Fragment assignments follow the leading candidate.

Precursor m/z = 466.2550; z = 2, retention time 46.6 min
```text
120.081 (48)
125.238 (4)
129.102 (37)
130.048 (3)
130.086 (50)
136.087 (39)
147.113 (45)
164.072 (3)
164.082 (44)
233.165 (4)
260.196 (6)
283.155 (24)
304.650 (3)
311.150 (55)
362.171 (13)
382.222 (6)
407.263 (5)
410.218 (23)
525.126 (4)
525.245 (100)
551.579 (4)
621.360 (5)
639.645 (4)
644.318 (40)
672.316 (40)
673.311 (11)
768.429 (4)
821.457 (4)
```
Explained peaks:
  147.11 y1
  260.20 y2
  407.26 y3
  621.36 y5
  768.43 y6
  164.08 b1
  311.15 b2
  410.22 b3
  525.25 b4
  672.32 b5
  129.10 y1-H2O
  130.09 y1-NH3
  136.09 a1
  283.16 a2
  382.22 a3
  644.32 a5
  362.17 int. FVD
  120.08 imm F
Interpretation: (+26.02)-HFVDFIK
Confidence in the match: 0.90
Precursor mass error: -1.0 ppm
Backbone bonds with an ion: 6 of 6
Protein match: EMP1 trafficking protein-7 (PTP7, O97336)
Species: Plasmodium falciparum
Measured neutral mass: 930.495 Da
Order not fixed by the main ion series: none

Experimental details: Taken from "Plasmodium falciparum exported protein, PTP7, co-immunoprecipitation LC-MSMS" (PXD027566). Origin (species): Plasmodium falciparum 3D7. Recorded for this sample: material: infected red blood cells, mid-trophozoite stage; genotype: PTP7-GFP endogenous tag; treatment: GFP-Trap pull-down of PTP7-GFP; time: mid-trophozoite stage; medium: RPMI 1640 with human serum and AlbuMAX II, human red blood cells; extract: co-immunoprecipitation eluate (GFP-Trap). Enzymatic digestion was performed using trypsin. Data acquired on Q Exactive HF.